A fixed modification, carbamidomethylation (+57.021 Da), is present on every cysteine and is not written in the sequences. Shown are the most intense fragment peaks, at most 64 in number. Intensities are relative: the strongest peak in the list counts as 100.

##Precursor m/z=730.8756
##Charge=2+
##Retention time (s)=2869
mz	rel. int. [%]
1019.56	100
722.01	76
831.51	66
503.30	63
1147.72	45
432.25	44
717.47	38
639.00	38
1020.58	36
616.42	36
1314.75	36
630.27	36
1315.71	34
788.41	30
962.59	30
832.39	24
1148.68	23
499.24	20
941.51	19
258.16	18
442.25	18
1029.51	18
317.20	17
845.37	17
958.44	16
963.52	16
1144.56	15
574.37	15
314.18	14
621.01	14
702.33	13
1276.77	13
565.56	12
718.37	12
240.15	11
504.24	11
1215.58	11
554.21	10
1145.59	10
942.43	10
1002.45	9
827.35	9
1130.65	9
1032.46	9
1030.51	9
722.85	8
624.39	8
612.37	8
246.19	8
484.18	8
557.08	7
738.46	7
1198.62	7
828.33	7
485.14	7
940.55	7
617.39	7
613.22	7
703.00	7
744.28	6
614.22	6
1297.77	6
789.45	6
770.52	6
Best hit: ALEQGMNTLADAVK (near certain)
PTMs: none | Molecular formula: C61H105N17O22S | Calculated monoisotopic mass: 1459.7341 Da | Precursor error: +1.8 ppm | Matched intensity: 84% | Bonds covered: 12 of 13 | Order taken from the database: A1-L2
Peak labels: 246.19 = y2 | 314.18 = b3 | 317.20 = y3 | 432.25 = y4 | 442.25 = b4 | 499.24 = b5 | 503.30 = y5 | 504.24 = y5+i | 574.37 = y11^2 | 612.37 = b6-H2O | 616.42 = y6 | 617.39 = y6+i | 630.27 = b6 | 639.00 = y12^2 | 717.47 = y7 | 718.37 = y7+i | 722.01 = p-H2O^2 | 744.28 = b7 | 827.35 = b8-H2O | 831.51 = y8 | 832.39 = y8+i | 845.37 = b8 | 940.55 = b9-H2O | 941.51 = b9-NH3 | 942.43 = b9-NH3+i | 958.44 = b9 | 962.59 = y9 | 963.52 = y9+i | 1002.45 = y10-NH3 | 1019.56 = y10 | 1020.58 = y10+i | 1029.51 = b10 | 1030.51 = b10+i | 1130.65 = y11-NH3 | 1144.56 = b11 | 1145.59 = b11+i | 1147.72 = y11 | 1148.68 = y11+i | 1198.62 = b12-NH3 | 1215.58 = b12 | 1276.77 = y12 | 1297.77 = b13-NH3 | 1314.75 = b13 | 1315.71 = b13+i

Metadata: Taxonomy: Cutibacterium granulosum DSM 20700. Protein digestion was performed with trypsin. The measurements used Orbitrap Fusion Lumos as the mass spectrometer and CID for fragmentation. Fragment tolerance: 0.5 m/z.